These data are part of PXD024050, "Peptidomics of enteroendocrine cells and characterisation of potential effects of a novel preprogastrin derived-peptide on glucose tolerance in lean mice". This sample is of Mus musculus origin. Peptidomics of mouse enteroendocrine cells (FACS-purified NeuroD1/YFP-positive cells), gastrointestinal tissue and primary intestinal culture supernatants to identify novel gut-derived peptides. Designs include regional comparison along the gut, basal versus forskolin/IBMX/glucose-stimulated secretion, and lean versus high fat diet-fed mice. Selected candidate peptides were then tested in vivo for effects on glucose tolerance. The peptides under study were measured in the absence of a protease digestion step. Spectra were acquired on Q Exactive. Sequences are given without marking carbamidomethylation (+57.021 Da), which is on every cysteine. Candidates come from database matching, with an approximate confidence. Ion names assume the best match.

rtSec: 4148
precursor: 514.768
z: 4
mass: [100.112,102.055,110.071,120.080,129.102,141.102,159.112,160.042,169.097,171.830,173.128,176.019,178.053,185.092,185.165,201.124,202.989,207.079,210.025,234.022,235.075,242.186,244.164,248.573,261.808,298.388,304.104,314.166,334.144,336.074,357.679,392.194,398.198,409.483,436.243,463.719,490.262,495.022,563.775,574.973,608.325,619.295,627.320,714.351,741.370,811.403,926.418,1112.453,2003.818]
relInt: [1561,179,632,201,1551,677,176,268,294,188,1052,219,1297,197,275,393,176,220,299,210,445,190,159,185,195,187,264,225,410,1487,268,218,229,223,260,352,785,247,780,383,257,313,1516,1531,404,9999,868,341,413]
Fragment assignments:
- y4, 490.262
- y5, 627.320
- y5++, 314.166
- y6, 714.351
- y6++, 357.679
- y7, 811.403
- y8++, 463.719
- y10++, 563.775
- y13++, 741.370
- b2, 235.075
- b3, 334.144
- b15+++, 574.973
- y11-NH3++, 619.295
- a2, 207.079
- int SL-CO, 173.128
- int PS, 185.092
- int SL, 201.124
- int LK, 242.186
- immonium H, 110.071
First choice: M(+15.99)SVLKNLQSLDPSHRISD
Chance of being right: 0.99
PTMs: oxidation on M1
Chemical formula: C86H146N26O30S
Share of listed intensity explained: 61%
Backbone bonds with an ion: 10 of 17
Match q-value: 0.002
Source protein: Cholecystokinin (Cck, P09240)
Location: 77-94
Taxon: Mus musculus
Observed mass: 2055.043 Da
Order taken from the database: M1-S2, L4-K5, N6-Q8, S9-L10, I16-D18